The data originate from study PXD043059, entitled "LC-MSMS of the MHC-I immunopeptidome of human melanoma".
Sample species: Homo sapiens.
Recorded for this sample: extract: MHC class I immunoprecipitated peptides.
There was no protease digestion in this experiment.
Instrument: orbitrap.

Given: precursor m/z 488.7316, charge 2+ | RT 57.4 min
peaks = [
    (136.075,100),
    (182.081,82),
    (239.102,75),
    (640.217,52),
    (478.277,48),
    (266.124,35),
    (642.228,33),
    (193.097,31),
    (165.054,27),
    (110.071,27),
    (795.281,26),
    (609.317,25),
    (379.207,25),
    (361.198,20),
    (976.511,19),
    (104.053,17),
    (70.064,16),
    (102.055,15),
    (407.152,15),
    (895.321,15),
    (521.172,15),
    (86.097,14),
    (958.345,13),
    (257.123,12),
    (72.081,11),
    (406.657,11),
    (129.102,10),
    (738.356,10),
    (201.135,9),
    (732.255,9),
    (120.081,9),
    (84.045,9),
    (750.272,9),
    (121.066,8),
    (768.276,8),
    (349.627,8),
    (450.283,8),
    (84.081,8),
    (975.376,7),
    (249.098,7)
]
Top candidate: HQLVMEGY, probability 0.99
Molecular formula: C43H65N11O13S
Monoisotopic mass: 975.4484 Da
Mass error: +0.3 ppm
Matched intensity: 59%
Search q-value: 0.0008
Precursor neutral mass: 975.449 Da
Stretches of unproven order: H1-Q2
Ion assignments: 72.081 Imm-V; 84.045 Imm-E-18; 86.097 Imm-L/I; 102.055 Imm-E; 104.053 Imm-M; 110.071 Imm-H; 136.075 Imm-Y; 182.081 y1; 239.102 y2; 249.098 b2-17; 266.124 b2; 361.198 b3-18; 379.207 b3; 450.283 a4; 478.277 b4; 609.317 b5; 738.356 b6